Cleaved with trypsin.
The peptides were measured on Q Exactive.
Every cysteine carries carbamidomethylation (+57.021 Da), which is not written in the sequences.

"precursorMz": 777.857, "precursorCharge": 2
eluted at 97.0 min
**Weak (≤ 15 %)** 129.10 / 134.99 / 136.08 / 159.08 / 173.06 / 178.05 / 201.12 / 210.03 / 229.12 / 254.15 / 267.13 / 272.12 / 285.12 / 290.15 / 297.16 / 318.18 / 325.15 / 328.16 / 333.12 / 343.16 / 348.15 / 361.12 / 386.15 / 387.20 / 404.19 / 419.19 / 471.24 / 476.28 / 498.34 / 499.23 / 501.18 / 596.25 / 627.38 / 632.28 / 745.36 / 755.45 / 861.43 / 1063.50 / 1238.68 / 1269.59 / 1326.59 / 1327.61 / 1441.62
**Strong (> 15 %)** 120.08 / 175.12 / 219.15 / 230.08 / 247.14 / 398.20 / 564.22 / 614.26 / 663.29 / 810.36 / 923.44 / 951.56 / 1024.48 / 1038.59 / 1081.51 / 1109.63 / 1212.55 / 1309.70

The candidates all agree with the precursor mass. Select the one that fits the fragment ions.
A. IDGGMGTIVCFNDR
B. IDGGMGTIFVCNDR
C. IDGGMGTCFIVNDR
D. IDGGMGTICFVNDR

B
Compare the matched b and y ions: 15 for A, 17 for B, 13 for C and 15 for D.

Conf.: very high
Annotation: 120.08 -> imm(F); 159.08 -> internal-GT; 173.06 -> internal-DG; 175.12 -> y1; 201.12 -> a2; 229.12 -> b2; 230.08 -> internal-ND; 290.15 -> y2; 325.15 -> b4-H2O; 343.16 -> b4; 361.12 -> internal-DGGM; 404.19 -> y3; 564.22 -> y4; 614.26 -> b7-H2O; 632.28 -> b7; 663.29 -> y5; 745.36 -> b8; 810.36 -> y6; 923.44 -> y7; 1024.48 -> y8; 1063.50 -> y9-H2O; 1081.51 -> y9; 1212.55 -> y10; 1269.59 -> y11; 1326.59 -> y12; 1441.62 -> y13
Probable co-eluting peptide: VFAEASPVQEPLLR, charge 2, m/z 778.43; its peaks: 247.14 -> b2; 318.18 -> b3; 498.34 -> y4; 627.38 -> y5; 951.56 -> y8; 1038.59 -> y9; 1109.63 -> y10; 1238.68 -> y11